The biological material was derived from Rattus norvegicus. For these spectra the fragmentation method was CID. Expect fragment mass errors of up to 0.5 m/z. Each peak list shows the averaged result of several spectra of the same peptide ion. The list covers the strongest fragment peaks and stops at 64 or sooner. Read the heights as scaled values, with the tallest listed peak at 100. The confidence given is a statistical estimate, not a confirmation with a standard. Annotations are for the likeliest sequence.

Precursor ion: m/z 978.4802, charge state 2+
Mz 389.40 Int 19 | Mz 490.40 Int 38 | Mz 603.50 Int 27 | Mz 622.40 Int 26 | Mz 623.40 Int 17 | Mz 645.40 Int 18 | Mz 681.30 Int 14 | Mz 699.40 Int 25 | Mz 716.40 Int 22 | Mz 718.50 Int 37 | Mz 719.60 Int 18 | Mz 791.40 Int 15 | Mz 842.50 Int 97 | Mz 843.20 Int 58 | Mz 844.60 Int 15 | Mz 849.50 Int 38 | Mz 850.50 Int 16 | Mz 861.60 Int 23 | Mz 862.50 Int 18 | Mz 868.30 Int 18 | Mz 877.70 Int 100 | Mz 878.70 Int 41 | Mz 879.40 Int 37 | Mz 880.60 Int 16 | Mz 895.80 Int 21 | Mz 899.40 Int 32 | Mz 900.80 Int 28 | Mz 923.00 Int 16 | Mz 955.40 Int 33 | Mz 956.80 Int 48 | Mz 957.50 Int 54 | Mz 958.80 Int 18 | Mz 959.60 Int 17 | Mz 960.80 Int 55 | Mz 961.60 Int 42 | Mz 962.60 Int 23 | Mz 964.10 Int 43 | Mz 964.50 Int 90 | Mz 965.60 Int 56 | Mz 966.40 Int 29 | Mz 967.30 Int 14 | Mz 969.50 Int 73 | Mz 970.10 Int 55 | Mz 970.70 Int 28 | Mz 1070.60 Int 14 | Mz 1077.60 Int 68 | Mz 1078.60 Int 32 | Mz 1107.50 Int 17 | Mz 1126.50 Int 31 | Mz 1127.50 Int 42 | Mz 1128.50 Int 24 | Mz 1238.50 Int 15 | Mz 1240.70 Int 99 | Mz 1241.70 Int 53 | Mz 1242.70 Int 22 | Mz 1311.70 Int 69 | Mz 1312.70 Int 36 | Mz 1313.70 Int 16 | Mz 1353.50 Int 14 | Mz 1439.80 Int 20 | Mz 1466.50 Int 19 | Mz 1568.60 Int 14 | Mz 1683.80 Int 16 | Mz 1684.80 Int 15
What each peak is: 389.40: y3+, 490.40: y4+, 603.50: y5+, 645.40: b6+, 699.40: b7-NH3+, 716.40: b7+, 718.50: y6+, 719.60: y6+ isotope, 842.50: y14++, 849.50: y7+, 850.50: y7+ isotope, 879.40: b8+, 880.60: b8+ isotope, 899.40: y15++, 964.50: y8+, 965.60: y8+ isotope, 969.50: precursor-H2O++, 1077.60: y9+, 1078.60: y9+ isotope, 1107.50: b10+, 1238.50: b11+, 1240.70: y10+, 1241.70: y10+ isotope, 1311.70: y11+, 1312.70: y11+ isotope, 1353.50: b12+, 1439.80: y12+, 1683.80: y14+, 1684.80: y14+ isotope
Sequence: GTNPFQAYLDMDLTLTR, probability 0.99
Modified residues: none
Formula: C86H134N22O28S
Share of listed intensity explained: 51%
Organism: Rattus norvegicus